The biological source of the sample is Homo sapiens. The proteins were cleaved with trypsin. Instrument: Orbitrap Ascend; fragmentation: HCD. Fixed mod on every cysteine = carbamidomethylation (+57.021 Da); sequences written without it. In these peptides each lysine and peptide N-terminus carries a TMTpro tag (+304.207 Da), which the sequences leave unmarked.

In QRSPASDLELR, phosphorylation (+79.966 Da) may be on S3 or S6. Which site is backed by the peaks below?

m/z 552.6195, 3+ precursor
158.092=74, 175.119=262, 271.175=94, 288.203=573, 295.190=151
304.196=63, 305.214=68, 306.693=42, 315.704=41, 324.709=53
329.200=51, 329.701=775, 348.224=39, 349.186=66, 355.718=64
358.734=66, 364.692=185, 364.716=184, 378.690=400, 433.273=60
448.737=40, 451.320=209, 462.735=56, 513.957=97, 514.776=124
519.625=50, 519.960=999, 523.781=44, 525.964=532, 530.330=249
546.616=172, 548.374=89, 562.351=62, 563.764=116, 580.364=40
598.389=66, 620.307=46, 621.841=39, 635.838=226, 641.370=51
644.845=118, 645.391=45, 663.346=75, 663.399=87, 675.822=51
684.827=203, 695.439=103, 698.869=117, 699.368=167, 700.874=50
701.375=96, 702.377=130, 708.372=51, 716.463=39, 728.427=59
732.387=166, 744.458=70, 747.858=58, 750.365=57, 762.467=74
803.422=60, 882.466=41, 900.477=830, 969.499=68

b(3)²⁺ at 378.690, y(6) at 732.387 and y(8) at 900.477 can be matched with the modification on S3, but not with it on S6. site: S3 | peptide: QRS(ph)PASDLELR.

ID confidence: 0.99
Fragment ions: 175.119 (y(1)); 288.203 (y(2)); 530.330 (y(4)); 732.387 (y(6)); 803.422 (y(7)); 900.477 (y(8)); 433.273 (b(1)); 295.190 (b(2)²⁺); 378.690 (b(3)²⁺); 462.735 (b(5)²⁺); 563.764 (b(7)²⁺); 620.307 (b(8)²⁺); 684.827 (b(9)²⁺); 158.092 (y(1)-NH3); 271.175 (y(2)-NH3); 882.466 (y(8)-H2O); 969.499 (y(9)-H3PO4); 329.701 (b(3)-H3PO4²⁺); 514.776 (b(7)-H3PO4²⁺); 635.838 (b(9)-H3PO4²⁺); 675.822 (b(9)-H2O²⁺); 519.960 (precursor-H3PO4³⁺); 546.616 (precursor-H2O³⁺); 305.214 (tag ion)